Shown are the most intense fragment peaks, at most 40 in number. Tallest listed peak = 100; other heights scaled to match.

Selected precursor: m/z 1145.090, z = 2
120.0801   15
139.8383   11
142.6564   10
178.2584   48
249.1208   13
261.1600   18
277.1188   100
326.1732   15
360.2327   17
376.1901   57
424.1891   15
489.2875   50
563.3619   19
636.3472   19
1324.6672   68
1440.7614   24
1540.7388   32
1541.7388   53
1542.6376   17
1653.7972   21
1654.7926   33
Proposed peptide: FEVLFLTDPIDEYAFTQLK 90%
Calculated mass: 2288.1617 Da
Bonds covered: 6 of 18
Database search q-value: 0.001
Specificity: one end was not made by the enzyme
Residues whose order the peaks leave open: F1-E2, L4-F5, T7-D8, P9-A14, F15-K19
Peak identities: {"b2": 277.1188, "y11": 1324.6672, "b3": 376.1901, "y13 M+1": 1541.7388, "b14 M+1": 1654.7926, "y13": 1540.7388, "b14": 1653.7972, "b5": 636.3472, "LF internal": 261.1600, "immonium F": 120.0801, "DPI internal": 326.1732, "a2": 249.1208}

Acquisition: Sample details: organism: Saccharomyces cerevisiae. The proteins underwent trypsin digestion. Peptide fragmentation: HCD.